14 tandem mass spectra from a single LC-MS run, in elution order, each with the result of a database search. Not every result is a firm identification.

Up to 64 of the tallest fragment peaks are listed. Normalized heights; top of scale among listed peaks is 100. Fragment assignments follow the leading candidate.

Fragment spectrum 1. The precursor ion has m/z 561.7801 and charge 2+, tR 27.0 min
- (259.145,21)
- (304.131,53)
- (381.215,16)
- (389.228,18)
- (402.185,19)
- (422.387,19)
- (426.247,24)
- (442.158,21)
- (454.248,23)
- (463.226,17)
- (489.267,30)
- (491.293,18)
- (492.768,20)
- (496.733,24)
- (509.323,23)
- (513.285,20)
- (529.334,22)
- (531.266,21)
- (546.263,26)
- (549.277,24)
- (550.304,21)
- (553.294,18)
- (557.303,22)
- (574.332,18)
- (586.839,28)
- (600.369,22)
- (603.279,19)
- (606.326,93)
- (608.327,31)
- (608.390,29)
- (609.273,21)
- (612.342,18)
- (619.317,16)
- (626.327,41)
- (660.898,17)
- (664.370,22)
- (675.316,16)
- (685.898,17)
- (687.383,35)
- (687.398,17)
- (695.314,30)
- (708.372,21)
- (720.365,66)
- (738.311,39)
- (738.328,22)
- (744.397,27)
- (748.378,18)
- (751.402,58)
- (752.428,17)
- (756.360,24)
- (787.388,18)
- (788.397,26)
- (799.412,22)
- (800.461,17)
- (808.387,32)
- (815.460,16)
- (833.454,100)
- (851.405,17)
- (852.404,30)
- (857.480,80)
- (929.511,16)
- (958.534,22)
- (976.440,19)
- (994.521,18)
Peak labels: 381.215 -> y3 +FSK; 606.326 -> y5 +PQ; 720.365 -> y6 +N; 833.454 -> y7 +L; 402.185 -> b3 +NC[+71.0371]L
Call: NC[+71.0371]LNPQFSK via the M+1 peak
Conf.: 0.95
Other candidates: none in contention
Bond coverage: 4 of 8
Protein match: Copine-3 (CPNE3, O75131)

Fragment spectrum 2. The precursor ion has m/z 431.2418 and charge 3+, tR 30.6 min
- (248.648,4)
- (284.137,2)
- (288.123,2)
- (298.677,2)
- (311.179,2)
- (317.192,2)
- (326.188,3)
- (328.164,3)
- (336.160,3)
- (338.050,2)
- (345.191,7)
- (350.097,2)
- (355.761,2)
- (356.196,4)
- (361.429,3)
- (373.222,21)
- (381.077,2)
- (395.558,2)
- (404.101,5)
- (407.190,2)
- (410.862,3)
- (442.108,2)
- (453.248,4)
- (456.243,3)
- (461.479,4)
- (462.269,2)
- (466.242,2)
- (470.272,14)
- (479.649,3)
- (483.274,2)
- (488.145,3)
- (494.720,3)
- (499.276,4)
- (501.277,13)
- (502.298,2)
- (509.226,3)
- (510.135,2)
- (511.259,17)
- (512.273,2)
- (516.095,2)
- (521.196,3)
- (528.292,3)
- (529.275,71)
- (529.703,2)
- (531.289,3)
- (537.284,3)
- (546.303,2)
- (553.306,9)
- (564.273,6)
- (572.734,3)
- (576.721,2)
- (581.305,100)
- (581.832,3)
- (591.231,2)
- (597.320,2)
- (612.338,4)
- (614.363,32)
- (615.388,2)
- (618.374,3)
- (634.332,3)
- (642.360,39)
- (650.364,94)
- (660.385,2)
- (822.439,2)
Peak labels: 373.222 -> y3 +PTR; 470.272 -> y4 +P; 553.306 -> y5 +T[-18.0106]; 650.364 -> y6 +P; 345.191 -> b3 +SRT; 529.275 -> b5 +PS; 642.360 -> b6 +L; 822.439 -> b8 +PT[-18.0106]; 356.196 -> y3-NH3; 453.248 -> y4-NH3; 328.164 -> b3-NH3; 511.259 -> b5-H2O; 317.192 -> a3; 501.277 -> a5; 614.363 -> a6
Call: SRTPSLPT[-18.0106]PPTR
Conf.: 0.90
Other candidates: none in contention
Bond coverage: 6 of 11
Protein match: Microtubule-associated protein tau (MAPT, P10636)

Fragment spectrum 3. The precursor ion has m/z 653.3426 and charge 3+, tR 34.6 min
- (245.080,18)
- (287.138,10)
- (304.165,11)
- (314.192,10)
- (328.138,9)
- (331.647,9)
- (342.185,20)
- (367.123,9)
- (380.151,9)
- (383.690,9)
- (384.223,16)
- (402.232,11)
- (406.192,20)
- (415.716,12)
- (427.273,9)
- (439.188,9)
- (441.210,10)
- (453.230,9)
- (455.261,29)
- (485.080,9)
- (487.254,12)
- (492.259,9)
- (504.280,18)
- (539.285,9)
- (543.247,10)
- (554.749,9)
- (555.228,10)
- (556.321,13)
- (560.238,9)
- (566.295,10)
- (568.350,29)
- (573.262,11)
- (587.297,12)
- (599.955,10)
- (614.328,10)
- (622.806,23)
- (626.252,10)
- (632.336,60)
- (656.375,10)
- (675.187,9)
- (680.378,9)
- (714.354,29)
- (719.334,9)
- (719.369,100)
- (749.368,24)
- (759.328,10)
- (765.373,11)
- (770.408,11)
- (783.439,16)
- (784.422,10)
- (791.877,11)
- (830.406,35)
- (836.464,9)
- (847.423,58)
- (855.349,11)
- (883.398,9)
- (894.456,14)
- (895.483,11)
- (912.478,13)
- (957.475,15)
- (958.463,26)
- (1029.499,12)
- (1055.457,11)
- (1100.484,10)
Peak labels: 504.280 -> y4; 632.336 -> y6 +GA; 719.369 -> y7 +S; 847.423 -> y8 +Q; 455.261 -> b5; 568.350 -> b6 +L; 784.422 -> b8 +Q[+0.9840]S; 912.478 -> b9 +Q; 487.254 -> y4-NH3; 614.328 -> y6-H2O; 830.406 -> y8-NH3; 957.475 -> y9-H2O; 958.463 -> y9-NH3; 1029.499 -> y10-NH3; 287.138 -> SQA internal; 384.223 -> AAQL internal
Call: AAAQLLQ[+0.9840]SQAQQSGAQQTK
Conf.: 0.45
Other candidates: AAAQLLQSQ[+0.9840]AQQSGAQQTK 0.35; AAAQLLQSQAQQSGAQQTK via the M+1 peak 0.10
Protein match: Septin-11 (SEPTIN11, Q9NVA2)

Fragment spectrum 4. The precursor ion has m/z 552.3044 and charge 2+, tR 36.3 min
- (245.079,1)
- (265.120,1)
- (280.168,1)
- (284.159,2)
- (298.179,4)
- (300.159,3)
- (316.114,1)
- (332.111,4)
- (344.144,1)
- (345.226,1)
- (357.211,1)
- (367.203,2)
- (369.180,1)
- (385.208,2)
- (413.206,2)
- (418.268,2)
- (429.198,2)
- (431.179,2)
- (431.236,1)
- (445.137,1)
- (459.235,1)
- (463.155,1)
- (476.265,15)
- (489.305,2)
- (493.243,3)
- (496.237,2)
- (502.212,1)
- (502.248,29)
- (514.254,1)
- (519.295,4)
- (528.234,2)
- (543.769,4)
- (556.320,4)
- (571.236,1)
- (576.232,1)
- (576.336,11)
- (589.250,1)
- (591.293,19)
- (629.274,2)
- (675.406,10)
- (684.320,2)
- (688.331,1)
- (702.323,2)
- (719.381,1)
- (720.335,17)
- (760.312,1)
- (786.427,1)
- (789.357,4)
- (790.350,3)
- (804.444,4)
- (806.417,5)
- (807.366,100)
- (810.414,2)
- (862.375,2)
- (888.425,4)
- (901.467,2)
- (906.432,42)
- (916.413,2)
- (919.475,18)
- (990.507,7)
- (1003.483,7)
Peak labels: 418.268 -> y4; 489.305 -> y5 +A; 576.336 -> y6 +S; 675.406 -> y7 +V; 804.444 -> y8 +E; 919.475 -> y9 +D; 990.507 -> y10 +A; 300.159 -> b3 +LAD; 429.198 -> b4 +E; 786.427 -> y8-H2O; 901.467 -> y9-H2O
Call: LADEVSASLAK
Conf.: 0.99
Other candidates: none in contention
Bond coverage: 7 of 10
Protein match: Microtubule-associated protein tau (MAPT, P10636)

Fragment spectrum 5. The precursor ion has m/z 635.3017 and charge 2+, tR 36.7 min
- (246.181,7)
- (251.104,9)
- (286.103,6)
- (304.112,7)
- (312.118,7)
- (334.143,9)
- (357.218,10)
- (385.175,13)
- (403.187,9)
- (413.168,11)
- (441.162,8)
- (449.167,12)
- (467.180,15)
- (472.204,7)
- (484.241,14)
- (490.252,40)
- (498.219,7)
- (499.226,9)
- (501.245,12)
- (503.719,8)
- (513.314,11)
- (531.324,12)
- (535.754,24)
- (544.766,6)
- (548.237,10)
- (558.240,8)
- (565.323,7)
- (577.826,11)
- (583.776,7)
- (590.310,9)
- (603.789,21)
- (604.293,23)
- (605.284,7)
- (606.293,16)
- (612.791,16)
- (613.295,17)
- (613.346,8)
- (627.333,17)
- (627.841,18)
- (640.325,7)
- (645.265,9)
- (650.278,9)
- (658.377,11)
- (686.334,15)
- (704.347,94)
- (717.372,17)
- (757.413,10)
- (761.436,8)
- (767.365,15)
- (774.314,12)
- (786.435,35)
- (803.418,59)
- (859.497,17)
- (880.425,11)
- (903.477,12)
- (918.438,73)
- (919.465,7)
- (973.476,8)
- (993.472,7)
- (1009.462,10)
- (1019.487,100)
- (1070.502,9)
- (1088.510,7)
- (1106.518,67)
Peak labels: 246.181 -> y2 +VK; 490.252 -> y4 +DE; 704.347 -> y6 +S[+27.9949]V; 803.418 -> y7 +V; 918.438 -> y8 +D; 1019.487 -> y9 +T; 1106.518 -> y10 +S; 251.104 -> b2 +YS; 467.180 -> b4 +TD; 357.218 -> y3-H2O; 686.334 -> y6-H2O; 501.245 -> y9-H2O 2+; 1088.510 -> y10-H2O; 544.766 -> y10-H2O 2+; 334.143 -> b3-H2O; 449.167 -> b4-H2O; 548.237 -> b5-H2O; 286.103 -> STD-H2O internal; 304.112 -> STD internal
Call: YSTDVS[+27.9949]VDEVK
Conf.: 0.90
Other candidates: none in contention
Bond coverage: 7 of 10

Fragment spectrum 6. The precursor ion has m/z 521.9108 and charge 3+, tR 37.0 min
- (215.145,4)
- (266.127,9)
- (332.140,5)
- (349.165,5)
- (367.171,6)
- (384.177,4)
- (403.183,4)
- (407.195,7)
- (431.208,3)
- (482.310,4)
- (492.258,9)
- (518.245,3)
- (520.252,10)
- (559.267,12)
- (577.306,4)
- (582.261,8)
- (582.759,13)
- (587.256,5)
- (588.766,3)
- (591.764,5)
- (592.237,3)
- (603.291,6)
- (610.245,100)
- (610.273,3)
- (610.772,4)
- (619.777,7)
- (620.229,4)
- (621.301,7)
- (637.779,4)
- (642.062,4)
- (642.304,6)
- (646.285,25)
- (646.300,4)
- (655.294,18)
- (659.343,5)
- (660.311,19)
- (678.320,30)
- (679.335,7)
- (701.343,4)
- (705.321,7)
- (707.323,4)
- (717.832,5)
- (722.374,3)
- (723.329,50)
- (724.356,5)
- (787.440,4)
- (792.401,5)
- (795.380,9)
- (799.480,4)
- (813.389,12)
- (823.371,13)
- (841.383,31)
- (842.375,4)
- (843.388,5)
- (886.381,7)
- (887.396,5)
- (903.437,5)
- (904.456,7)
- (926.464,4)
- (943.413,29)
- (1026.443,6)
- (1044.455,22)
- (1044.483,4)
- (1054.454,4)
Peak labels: 349.165 -> y2 +C[+71.0371]R; 610.245 -> y4 +SC[+71.0371]; 723.329 -> y5 +L; 886.381 -> y6 +Y; 943.413 -> y7 +G; 1026.443 -> y8 +T[-18.0106]; 582.261 -> y9 2+ +H; 717.832 -> y12 2+ +LSA; 621.301 -> b6; 678.320 -> b7 +G; 841.383 -> b8 +Y; 332.140 -> y2-NH3; 592.237 -> y4-H2O; 705.321 -> y5-H2O; 520.252 -> b5-H2O; 603.291 -> b6-H2O; 660.311 -> b7-H2O; 823.371 -> b8-H2O; 813.389 -> a8
Call: ELSAHT[-18.0106]GYLSC[+71.0371]C[+71.0371]R
Conf.: 0.65
Other candidates: ELS[-18.0106]AHTGYLSC[+71.0371]C[+71.0371]R 0.15; anything else 0.20

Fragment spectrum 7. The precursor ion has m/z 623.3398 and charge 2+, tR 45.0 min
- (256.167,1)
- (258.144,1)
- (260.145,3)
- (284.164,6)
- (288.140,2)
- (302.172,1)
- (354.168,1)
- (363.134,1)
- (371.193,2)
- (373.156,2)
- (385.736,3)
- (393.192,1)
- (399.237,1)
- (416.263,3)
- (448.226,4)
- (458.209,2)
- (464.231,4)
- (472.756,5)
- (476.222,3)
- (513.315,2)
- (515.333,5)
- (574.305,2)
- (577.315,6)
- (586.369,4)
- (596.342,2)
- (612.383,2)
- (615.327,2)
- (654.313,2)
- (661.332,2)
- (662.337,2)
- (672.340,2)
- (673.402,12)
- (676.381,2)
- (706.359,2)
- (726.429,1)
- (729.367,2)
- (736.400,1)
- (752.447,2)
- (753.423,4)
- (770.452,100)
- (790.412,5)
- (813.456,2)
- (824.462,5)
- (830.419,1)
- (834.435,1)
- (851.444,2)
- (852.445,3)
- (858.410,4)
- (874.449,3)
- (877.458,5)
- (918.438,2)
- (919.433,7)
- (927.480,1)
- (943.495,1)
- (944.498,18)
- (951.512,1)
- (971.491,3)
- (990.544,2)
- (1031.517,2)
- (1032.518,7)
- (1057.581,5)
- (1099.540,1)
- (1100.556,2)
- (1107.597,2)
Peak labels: 416.263 -> y3 +LQR; 515.333 -> y4 +V; 586.369 -> y5 +A; 673.402 -> y6 +S; 770.452 -> y7 +P; 385.736 -> y7 2+; 944.498 -> y8 +C[+71.0371]; 472.756 -> y8 2+; 1057.581 -> y9 +L; 302.172 -> b3 +STL; 476.222 -> b4 +C[+71.0371]; 830.419 -> b8; 943.495 -> b9 +L; 399.237 -> y3-NH3; 752.447 -> y7-H2O; 753.423 -> y7-NH3; 927.480 -> y8-NH3; 284.164 -> b3-H2O; 458.209 -> b4-H2O; 448.226 -> a4; 258.144 -> SAV internal; 260.145 -> LC[+71.0371]-CO internal; 288.140 -> LC[+71.0371] internal; 596.342 -> PSAVLQ internal
Call: STLC[+71.0371]PSAVLQR
Conf.: 0.99
Other candidates: none in contention
Bond coverage: 8 of 10
Protein match: Cullin-associated NEDD8-dissociated protein 1 (CAND1, Q86VP6)

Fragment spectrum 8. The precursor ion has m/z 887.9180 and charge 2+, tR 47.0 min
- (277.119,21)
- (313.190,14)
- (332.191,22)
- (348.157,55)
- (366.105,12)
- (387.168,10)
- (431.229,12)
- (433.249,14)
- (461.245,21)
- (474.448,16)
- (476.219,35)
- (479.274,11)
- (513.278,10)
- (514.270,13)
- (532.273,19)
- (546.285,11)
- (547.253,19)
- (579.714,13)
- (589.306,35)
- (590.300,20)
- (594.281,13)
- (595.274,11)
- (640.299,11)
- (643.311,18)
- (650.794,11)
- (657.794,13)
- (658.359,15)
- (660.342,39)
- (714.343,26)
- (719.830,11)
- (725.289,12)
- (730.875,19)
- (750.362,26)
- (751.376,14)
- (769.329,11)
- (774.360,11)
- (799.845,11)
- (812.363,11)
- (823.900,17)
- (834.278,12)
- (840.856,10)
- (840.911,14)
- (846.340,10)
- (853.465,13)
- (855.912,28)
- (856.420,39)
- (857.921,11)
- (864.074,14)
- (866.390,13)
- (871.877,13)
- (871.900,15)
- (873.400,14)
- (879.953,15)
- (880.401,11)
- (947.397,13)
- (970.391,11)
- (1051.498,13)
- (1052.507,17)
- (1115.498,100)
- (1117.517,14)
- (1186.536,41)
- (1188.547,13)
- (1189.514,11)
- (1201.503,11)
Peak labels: 947.397 -> y7; 1115.498 -> y9 +PA; 1186.536 -> y10 +A; 657.794 -> y11 2+ +Q; 714.343 -> y12 2+ +L; 277.119 -> b2 +FE; 348.157 -> b3 +A; 461.245 -> b4 +L; 589.306 -> b5 +Q; 660.342 -> b6 +A; 1051.498 -> y9-CH4SO; 643.311 -> b6-NH3; 313.190 -> ALQ internal; 1052.507 -> y9-CH4SO 13C
Call: FEALQAPAC[+71.0371]HENM[+15.9949]VK
Conf.: 0.75
Other candidates: anything else 0.25

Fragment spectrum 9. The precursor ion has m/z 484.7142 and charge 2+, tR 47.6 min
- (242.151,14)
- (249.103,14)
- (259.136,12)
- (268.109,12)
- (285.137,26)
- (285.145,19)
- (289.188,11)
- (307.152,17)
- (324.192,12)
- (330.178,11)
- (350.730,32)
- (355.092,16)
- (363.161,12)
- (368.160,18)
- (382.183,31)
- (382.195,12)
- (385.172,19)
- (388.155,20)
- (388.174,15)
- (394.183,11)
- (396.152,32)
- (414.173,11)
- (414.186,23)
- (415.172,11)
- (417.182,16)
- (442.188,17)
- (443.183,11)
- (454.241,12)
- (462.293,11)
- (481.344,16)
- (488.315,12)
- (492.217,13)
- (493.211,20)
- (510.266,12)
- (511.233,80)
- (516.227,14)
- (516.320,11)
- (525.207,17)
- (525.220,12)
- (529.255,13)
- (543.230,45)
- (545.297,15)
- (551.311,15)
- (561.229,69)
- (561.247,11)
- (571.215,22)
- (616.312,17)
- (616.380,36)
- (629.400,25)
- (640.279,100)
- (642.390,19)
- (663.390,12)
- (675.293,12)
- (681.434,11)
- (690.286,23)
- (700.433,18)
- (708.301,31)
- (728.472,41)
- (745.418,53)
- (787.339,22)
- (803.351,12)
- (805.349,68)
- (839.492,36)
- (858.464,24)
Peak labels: 561.229 -> y4; 708.301 -> y5 +F; 805.349 -> y6 +P; 803.351 -> b6; 543.230 -> y4-H2O; 690.286 -> y5-H2O; 787.339 -> y6-H2O
Call: YPFHEEF
Conf.: 0.95
Other candidates: none in contention
Bond coverage: 4 of 6
Protein match: Aldo-keto reductase family 1 member B1 (AKR1B1, P15121)

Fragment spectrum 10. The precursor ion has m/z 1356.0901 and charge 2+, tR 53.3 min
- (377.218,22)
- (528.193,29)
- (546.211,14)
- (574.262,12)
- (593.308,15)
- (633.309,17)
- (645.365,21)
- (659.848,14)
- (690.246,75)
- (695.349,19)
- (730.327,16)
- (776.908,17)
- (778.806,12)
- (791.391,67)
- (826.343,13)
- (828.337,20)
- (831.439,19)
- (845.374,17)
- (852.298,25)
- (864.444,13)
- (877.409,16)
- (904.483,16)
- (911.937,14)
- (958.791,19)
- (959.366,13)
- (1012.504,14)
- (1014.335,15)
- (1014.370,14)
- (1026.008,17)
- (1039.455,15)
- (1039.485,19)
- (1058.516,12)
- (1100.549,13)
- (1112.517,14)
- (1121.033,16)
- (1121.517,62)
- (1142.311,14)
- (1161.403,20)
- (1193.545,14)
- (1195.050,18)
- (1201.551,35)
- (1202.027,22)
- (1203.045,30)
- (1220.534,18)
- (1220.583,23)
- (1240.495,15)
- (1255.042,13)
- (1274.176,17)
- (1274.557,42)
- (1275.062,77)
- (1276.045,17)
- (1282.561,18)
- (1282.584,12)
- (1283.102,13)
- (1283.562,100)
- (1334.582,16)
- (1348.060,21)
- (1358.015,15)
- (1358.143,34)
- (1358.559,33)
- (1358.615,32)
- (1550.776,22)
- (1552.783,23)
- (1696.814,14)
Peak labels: 377.218 -> y3 +TTR; 791.391 -> y7; 904.483 -> y8 +L; 730.327 -> b7; 695.349 -> y12-NH3 2+; 826.343 -> b8-H2O
Call: GTNPC[+71.0371]SVNN[+0.9840]GDC[+71.0371]SQLC[+71.0371]LPTSETTR
Conf.: 0.30
Other candidates: GTNPC[+71.0371]SVN[+0.9840]NGDC[+71.0371]SQLC[+71.0371]LPTSETTR 0.10; GTN[+0.9840]PC[+71.0371]SVNNGDC[+71.0371]SQLC[+71.0371]LPTSETTR 0.05; anything else 0.55

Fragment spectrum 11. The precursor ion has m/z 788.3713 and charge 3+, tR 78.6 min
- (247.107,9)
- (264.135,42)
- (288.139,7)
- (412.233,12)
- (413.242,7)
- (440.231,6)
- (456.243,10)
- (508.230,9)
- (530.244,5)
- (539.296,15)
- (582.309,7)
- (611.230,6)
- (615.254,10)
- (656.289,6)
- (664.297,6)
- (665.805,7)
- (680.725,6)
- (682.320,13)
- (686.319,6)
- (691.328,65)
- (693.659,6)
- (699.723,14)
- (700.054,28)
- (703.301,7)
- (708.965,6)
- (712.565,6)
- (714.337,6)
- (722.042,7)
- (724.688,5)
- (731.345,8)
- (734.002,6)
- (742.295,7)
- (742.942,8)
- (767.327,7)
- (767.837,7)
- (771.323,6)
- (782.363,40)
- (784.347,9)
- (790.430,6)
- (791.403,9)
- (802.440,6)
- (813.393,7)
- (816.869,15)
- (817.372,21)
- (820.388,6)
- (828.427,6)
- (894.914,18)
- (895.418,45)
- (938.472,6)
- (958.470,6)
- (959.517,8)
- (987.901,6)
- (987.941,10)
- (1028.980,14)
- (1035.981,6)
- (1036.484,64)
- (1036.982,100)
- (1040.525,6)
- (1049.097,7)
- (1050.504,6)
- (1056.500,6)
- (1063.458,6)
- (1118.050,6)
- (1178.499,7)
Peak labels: 682.320 -> y5; 1063.458 -> y8 +EN[+0.9840]H; 703.301 -> y11 2+ +VEN; 767.327 -> y12 2+ +Q; 816.869 -> y13 2+ +V; 894.914 -> y15 2+ +GV; 987.941 -> y16 2+ +W; 1036.484 -> y17 2+ +P; 731.345 -> b6; 958.470 -> b8 +VQ; 664.297 -> y5-H2O; 615.254 -> b5-NH3; 714.337 -> b6-NH3; 813.393 -> b7-NH3; 1040.525 -> b9-NH3; 264.135 -> a2; 782.363 -> precursor-H2O 3+; 456.243 -> VQVE internal; 539.296 -> PWGVV internal; 817.372 -> y13 2+ 13C; 1036.982 -> y17 2+ 13C
Call: QYPWGVVQVENEN[+0.9840]HC[+71.0371]DFVK
Conf.: 0.65
Other candidates: QYPWGVVQVEN[+0.9840]ENHC[+71.0371]DFVK 0.20; anything else 0.15

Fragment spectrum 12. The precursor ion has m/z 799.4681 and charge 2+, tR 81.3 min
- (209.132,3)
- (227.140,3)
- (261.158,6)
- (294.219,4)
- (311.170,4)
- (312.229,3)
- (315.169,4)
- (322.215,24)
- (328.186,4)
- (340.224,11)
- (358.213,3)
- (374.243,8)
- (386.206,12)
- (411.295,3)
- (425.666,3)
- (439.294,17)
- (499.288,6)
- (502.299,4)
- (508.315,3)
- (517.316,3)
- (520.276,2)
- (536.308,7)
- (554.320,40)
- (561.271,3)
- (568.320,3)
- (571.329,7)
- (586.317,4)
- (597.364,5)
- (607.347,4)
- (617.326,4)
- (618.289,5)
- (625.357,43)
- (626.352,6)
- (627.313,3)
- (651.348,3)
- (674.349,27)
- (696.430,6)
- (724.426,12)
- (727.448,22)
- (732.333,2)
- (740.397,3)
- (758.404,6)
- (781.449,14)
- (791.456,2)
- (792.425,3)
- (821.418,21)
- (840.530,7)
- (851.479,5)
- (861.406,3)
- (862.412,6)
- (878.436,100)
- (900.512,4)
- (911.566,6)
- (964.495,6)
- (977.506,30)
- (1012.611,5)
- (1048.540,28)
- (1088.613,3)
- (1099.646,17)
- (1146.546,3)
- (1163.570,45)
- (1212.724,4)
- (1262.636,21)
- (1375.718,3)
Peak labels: 517.316 -> y4; 727.448 -> y6 +PL; 840.530 -> y7 +L; 911.566 -> y8 +A; 1012.611 -> y9 +T; 1099.646 -> y10 +S; 1212.724 -> y11 +I; 315.169 -> b3 +LSN; 386.206 -> b4 +A; 499.288 -> b5 +I; 586.317 -> b6 +S; 758.404 -> b8 +TA; 568.320 -> b6-H2O; 740.397 -> b8-H2O
Call: LSNAISTALPLTQLR
Conf.: 0.90
Other candidates: none in contention
Bond coverage: 8 of 14
Protein match: Cytoplasmic dynein 1 heavy chain 1 (DYNC1H1, Q14204)

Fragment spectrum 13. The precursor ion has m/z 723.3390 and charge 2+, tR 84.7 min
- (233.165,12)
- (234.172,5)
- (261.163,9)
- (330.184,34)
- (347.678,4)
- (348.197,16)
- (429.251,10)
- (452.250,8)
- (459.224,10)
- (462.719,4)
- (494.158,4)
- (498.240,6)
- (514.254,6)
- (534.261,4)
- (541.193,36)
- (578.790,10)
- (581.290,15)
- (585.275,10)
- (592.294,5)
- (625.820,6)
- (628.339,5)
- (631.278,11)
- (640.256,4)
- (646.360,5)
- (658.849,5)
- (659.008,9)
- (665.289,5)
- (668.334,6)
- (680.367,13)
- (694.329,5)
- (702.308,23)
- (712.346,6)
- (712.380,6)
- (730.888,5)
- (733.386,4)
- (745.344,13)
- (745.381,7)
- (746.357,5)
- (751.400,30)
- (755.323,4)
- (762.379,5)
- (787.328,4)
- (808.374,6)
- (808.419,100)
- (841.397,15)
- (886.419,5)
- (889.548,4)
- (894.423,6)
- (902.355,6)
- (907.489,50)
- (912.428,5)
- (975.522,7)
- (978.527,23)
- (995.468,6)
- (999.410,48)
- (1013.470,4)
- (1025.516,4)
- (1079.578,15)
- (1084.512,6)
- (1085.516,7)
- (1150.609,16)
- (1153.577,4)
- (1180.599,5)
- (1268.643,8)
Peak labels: 541.193 -> y5; 640.256 -> y6 +V; 787.328 -> y7 +F; 902.355 -> y8 +D; 999.410 -> y9 +P; 261.163 -> b2 +LF; 348.197 -> b3 +S; 330.184 -> b3-H2O; 429.251 -> b4-H2O; 233.165 -> a2; 459.224 -> VPDF internal
Call: LFSVPDFVGDAC[+47.9847]K
Conf.: 0.85
Other candidates: anything else 0.15
Bond coverage: 7 of 12
Protein match: Major vault protein (MVP, Q14764)

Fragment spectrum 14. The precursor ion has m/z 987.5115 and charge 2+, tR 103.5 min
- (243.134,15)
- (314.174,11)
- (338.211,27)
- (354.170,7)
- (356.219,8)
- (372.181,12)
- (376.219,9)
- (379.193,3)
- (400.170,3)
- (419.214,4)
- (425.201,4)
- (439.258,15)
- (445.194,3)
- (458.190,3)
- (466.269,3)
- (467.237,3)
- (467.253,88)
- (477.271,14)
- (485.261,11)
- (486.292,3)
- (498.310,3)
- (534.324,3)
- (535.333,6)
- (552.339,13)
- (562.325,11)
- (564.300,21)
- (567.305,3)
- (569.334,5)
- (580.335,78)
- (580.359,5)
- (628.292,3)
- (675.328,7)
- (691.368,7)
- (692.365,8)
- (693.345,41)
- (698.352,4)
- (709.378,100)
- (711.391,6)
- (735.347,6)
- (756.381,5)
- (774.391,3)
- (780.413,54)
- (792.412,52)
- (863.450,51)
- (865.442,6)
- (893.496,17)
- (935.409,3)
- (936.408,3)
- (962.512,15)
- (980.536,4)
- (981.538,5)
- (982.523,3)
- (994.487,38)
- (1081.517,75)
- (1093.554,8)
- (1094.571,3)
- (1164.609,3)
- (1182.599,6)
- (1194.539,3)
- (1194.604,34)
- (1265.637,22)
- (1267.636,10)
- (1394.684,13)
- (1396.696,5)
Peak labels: 376.219 -> y4; 477.271 -> y5 +T; 564.300 -> y6 +S; 693.345 -> y7 +E; 792.412 -> y8 +V; 863.450 -> y9 +A; 994.487 -> y10 +M; 1081.517 -> y11 +S; 1194.604 -> y12 +L; 1265.637 -> y13 +A; 1394.684 -> y14 +E; 243.134 -> b2 +EL; 356.219 -> b3 +L; 467.253 -> b4 +E[-18.0106]; 580.335 -> b5 +L; 709.378 -> b6 +E; 780.413 -> b7 +A; 893.496 -> b8 +L; 980.536 -> b9 +S; 1182.599 -> b11 +MA; 675.328 -> y7-H2O; 338.211 -> b3-H2O; 562.325 -> b5-H2O; 691.368 -> b6-H2O; 962.512 -> b9-H2O; 1093.554 -> b10-H2O; 1164.609 -> b11-H2O; 439.258 -> a4; 552.339 -> a5; 425.201 -> E[-18.0106]LEA internal; 981.538 -> b9 13C
Call: ELLE[-18.0106]LEALSMAVESTGTAK
Conf.: 0.50
Other candidates: anything else 0.50

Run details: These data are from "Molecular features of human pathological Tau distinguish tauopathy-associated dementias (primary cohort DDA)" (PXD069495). This one is from Homo sapiens. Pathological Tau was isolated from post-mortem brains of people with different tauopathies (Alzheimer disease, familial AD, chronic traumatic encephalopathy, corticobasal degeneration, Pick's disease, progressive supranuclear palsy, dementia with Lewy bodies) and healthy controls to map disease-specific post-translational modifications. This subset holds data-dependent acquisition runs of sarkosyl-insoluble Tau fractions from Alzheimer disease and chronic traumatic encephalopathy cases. Sample conditions: material: cerebral cortex; clinical group: Alzheimer disease; extract: sarkosyl-insoluble fraction. Proteolytic enzyme: trypsin. The instrument was timsTOF Pro.